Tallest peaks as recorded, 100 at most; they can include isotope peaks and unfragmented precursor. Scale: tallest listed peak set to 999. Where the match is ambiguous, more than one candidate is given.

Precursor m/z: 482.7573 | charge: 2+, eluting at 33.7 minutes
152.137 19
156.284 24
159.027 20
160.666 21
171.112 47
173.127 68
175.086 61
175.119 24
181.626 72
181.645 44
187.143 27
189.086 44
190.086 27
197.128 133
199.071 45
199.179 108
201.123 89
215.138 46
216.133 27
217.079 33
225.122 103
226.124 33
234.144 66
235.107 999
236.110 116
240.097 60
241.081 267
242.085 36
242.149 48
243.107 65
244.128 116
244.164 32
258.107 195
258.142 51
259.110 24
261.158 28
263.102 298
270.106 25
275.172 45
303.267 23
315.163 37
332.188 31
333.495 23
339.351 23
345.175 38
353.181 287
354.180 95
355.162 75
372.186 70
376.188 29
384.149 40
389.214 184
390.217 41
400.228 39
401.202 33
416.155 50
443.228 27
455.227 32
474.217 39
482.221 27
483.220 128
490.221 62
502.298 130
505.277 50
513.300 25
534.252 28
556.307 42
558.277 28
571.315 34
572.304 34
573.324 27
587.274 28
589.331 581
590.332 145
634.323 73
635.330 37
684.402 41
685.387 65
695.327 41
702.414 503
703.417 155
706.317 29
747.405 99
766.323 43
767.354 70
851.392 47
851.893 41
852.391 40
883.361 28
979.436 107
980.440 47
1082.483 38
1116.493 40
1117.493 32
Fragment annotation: 173.127: int. LS-CO, 201.123: int. LS, 235.107: a2, 236.110: a2 iso1, 243.107: int. NQ, 258.142: y2-NH3, 261.158: int. FL, 263.102: b2, 275.172: y2, 372.186: y3-NH3, 376.188: b3, 389.214: y3, 390.217: y3 iso1, 443.228: int. SINQ, 502.298: y4, 571.315: y5-H2O, 572.304: y5-NH3, 589.331: y5, 590.332: y5 iso1, 684.402: y6-H2O, 685.387: y6-NH3, 702.414: y6, 703.417: y6 iso1
First choice: DFLSINQK (very high)
Cleavages seen: 5 of 7
Taxon: Saccharomyces cerevisiae
Residues whose order the peaks leave open: D1-F2, Q7-K8

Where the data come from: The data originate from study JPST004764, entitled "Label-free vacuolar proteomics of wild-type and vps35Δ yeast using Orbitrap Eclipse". The sample was prepared from Saccharomyces cerevisiae. Experimental condition: strain: BY4741; material: isolated vacuoles; genotype: vps35 deletion; time: stationary phase. The digesting enzyme was trypsin. Acquisition details: instrument Orbitrap Eclipse, fragmentation HCD.